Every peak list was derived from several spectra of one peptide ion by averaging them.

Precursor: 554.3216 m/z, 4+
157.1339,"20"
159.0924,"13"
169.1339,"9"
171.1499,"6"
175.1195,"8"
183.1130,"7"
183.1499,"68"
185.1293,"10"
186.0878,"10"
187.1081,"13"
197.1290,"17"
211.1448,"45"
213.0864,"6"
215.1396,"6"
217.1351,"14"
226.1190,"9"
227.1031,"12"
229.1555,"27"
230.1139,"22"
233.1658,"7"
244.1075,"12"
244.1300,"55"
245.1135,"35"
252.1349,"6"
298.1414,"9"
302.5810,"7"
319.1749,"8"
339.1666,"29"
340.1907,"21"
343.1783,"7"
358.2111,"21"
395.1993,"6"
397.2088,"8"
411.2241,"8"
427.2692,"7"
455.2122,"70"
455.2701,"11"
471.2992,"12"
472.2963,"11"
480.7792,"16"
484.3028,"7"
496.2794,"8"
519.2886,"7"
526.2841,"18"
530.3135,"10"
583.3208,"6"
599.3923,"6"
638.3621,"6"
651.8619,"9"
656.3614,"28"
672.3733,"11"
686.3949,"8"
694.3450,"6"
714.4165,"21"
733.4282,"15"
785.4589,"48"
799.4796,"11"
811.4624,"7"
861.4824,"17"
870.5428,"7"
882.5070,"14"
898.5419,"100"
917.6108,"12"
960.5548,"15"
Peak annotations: 159.0924: imm. W; 175.1195: y1; 233.1658: a2; 358.2111: y6-18(2+); 480.7792: y8(2+); 530.3135: y9(2+); 651.8619: y11(2+); 686.3949: b6; 733.4282: y6; 799.4796: b7; 861.4824: y7; 960.5548: y8
Potential peptides: {"FIKPAELLGWVVQTSLKER": "90%"}
Formula: C104H168N26O27; Calculated mass: 2213.2572 Da; Explained intensity: 14%; Cleavages seen: 8 of 18; Residues whose order the peaks leave open: F1-E6, G9-W10, T14-E18

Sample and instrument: Species of origin: Escherichia coli. The technique used to fragment the peptides was HCD.